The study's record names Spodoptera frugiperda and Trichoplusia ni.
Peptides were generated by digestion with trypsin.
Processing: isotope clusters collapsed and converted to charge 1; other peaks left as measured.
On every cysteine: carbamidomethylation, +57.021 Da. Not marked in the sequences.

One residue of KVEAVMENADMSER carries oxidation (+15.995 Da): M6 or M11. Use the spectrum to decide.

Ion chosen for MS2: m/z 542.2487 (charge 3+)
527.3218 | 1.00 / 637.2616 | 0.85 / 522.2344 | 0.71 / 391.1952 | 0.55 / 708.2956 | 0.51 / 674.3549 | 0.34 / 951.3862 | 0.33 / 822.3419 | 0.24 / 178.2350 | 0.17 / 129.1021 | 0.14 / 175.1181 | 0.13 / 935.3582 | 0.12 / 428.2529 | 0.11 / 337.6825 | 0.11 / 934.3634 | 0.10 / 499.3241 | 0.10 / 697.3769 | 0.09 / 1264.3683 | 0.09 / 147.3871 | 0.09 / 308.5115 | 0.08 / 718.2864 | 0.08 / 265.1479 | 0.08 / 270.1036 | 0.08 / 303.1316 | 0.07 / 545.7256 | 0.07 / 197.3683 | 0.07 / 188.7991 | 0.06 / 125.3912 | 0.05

y4 at 522.2344, y5 at 637.2616 and y6 at 708.2956 will fit M6 but will not fit M11. The modified site is M6, giving KVEAVM[Oxidation]ENADMSER.

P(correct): 0.99
Explained peaks:
175.1181 y1
337.6825 b6(2+)
391.1952 y3
428.2529 b4
499.3241 a5
522.2344 y4
527.3218 b5
637.2616 y5
674.3549 b6
708.2956 y6
822.3419 y7
934.3634 y8-17
951.3862 y8